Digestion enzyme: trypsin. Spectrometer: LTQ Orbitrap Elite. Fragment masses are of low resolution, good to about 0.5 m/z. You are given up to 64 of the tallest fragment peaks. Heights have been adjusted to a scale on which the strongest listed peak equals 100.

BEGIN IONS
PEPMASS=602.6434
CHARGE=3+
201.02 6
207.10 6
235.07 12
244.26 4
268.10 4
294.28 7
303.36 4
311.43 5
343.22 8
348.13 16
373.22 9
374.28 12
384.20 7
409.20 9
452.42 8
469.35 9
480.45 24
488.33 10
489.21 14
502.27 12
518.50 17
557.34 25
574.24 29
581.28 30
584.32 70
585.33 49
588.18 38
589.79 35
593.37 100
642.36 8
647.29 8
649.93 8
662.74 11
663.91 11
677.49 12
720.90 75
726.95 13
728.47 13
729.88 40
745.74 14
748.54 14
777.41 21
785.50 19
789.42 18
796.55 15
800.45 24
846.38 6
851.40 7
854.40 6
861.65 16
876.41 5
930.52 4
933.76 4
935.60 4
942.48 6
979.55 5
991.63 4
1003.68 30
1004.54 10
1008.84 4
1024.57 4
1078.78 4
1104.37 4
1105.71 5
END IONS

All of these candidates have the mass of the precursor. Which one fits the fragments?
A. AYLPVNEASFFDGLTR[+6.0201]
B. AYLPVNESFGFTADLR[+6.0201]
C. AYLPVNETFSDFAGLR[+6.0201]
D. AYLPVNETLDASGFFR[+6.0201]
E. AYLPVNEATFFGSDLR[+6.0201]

B.

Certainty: 0.99
Annotation: 720.90: y13-18^2; 729.88: y13^2; 581.28: y5; 480.45: y4; 785.50: y7; 348.13: b3; 728.47: y6; 235.07: b2; 409.20: y3; 294.28: y2; 207.10: a2